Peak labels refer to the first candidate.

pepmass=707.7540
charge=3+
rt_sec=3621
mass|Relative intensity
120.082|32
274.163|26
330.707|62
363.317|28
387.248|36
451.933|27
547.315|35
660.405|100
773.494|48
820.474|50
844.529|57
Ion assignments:
  820.474 y7
  547.315 b2
  660.405 b3
  773.494 b4
  844.529 b5
  120.082 immonium F
Proposed peptide: (+304.21)-NQLLAIASSVFVASQLR (confidence 90%)
Theoretical neutral mass: 2120.2278 Da
Precursor error: +5.8 ppm
Intensity explained: 64%
Bond coverage: 5 of 16
From protein: Propionyl-CoA carboxylase alpha chain, mitochondrial (Pcca, Q91ZA3)
Taxon: Mus musculus
Residues the ladder does not order: N1-Q2, I6-V10, F11-R17

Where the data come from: The sample originates from Mus musculus. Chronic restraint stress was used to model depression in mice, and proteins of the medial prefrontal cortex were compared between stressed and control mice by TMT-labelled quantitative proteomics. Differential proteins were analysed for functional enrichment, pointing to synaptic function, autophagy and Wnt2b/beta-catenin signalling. Sample details: material: medial prefrontal cortex. The enzyme used for digestion was trypsin. Note that the instrument was Orbitrap Fusion Lumos.